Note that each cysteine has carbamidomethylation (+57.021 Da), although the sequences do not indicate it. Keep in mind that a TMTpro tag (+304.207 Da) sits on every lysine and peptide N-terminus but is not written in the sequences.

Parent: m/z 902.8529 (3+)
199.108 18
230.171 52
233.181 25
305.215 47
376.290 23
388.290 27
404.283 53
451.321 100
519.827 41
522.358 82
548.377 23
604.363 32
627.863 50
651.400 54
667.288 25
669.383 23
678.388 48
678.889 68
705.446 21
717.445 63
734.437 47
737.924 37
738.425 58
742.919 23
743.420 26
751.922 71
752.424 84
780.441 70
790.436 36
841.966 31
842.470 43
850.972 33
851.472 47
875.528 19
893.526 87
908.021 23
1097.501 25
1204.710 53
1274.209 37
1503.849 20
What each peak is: y1 +K (451.32); y2 +A (522.36); y3 +E (651.40); y4 +E (780.44); y5 +L (893.53); y8 +PTI (1204.71); b1 +V (404.28); b4(2+) +SKN(deam) (519.83); b6(2+) +SE (627.86); b7(2+) +T (678.39); b8(2+) +F (751.92); b10(2+) +PT (850.97); b7-18(2+) (669.38); b8-18(2+) (742.92); b10-18(2+) (841.97); a1 (376.29); int PT (199.11); cleaved tag (305.22); b7(2+)+i (678.89); b8-18(2+)+i (743.42); b8(2+)+i (752.42); b10-18(2+)+i (842.47); b10(2+)+i (851.47)
Proposed peptide: VSKN(deam)SETFPTILEEAK, very strong, 98%
Mods: deamidation on N4; Theoretical neutral mass: 2705.5309 Da; Precursor mass error: +2.2 ppm; Explained intensity: 67%; Bond coverage: 11 of 15; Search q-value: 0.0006; Protein: Protein diaphanous homolog 1 (DIAPH1, O60610); Taxon: Homo sapiens

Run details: Sampled organism(s): Homo sapiens. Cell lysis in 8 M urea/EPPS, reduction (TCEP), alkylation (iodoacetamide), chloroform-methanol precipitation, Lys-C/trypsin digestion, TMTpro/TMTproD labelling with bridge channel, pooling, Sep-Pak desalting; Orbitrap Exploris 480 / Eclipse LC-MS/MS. Experimental condition: material: cells. Proteins were subjected to digestion with trypsin. Precursors were fragmented using HCD.